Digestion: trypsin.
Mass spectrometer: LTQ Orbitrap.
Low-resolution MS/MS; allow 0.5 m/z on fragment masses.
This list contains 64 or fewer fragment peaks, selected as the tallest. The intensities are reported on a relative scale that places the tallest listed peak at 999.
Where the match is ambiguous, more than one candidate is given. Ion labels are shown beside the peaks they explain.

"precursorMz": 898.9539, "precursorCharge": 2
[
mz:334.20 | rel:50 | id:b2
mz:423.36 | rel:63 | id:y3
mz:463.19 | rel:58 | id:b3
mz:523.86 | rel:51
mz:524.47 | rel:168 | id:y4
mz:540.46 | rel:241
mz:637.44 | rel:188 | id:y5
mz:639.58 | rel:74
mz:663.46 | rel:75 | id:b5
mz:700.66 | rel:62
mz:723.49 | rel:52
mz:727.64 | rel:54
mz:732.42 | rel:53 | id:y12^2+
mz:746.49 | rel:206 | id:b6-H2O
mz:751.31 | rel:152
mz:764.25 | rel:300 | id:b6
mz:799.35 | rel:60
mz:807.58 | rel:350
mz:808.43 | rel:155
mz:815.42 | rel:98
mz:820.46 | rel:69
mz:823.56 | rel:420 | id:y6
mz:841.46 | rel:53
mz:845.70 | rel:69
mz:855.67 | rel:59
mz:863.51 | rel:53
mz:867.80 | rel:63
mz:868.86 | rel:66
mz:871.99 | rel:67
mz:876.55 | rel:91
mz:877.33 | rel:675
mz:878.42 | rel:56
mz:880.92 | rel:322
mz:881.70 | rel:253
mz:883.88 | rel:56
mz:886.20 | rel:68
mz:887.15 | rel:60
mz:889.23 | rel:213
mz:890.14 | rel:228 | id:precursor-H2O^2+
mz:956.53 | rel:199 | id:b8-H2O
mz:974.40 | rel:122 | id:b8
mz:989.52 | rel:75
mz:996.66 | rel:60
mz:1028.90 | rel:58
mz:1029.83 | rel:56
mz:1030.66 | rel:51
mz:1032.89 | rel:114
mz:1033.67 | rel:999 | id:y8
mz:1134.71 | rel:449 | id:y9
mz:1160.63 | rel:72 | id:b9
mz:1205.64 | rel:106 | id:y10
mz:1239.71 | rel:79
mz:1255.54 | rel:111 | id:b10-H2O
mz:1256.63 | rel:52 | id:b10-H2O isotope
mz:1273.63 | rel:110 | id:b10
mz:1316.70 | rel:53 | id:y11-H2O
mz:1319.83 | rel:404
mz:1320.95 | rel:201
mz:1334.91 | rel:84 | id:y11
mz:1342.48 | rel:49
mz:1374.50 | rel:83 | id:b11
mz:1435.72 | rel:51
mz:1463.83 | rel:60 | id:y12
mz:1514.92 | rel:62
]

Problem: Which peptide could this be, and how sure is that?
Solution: FWEEATPIWITNQR[Label:13C(6)] - 0.99